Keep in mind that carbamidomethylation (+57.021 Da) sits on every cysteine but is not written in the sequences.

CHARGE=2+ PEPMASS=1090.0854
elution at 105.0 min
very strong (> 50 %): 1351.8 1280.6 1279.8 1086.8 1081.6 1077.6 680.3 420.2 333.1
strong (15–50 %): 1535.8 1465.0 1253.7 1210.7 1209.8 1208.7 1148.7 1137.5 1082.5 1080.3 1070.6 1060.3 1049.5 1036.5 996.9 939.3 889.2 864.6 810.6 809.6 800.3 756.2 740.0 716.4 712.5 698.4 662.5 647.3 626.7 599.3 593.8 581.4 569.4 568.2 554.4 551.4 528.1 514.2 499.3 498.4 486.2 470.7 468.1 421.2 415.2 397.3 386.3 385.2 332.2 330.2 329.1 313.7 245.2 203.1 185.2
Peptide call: VLTTETALAAANTLFELSGTR (prob. 0.99)
Modifications: none | Chemical formula: C95H159N25O33 | Explained intensity: 28% | Cleavages seen: 9 of 20 | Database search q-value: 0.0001
Fragment matches:
| m/z | ion |
|---|---|
| 185.2 | a2+ |
| 333.1 | y3+ |
| 397.3 | b4-H2O+ |
| 415.2 | b4+ |
| 420.2 | y4+ |
| 421.2 | y4+ isotope |
| 569.4 | y10++ |
| 662.5 | y6+ |
| 698.4 | b7-H2O+ |
| 716.4 | b7+ |
| 809.6 | y7+ |
| 1137.5 | y10+ |
| 1208.7 | y11+ |
| 1279.8 | y12+ |
| 1280.6 | y12+ isotope |

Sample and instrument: Sampled organism(s): Methylorubrum extorquens PA1. Experimental condition: strain: PA1; material: bacterial cells; setting: in planta (Arabidopsis thaliana phyllosphere). Digestion enzyme: trypsin. The spectra come from Orbitrap Fusion, and fragmentation was by HCD. Fragments were measured at unit resolution, so match them within 0.5 m/z.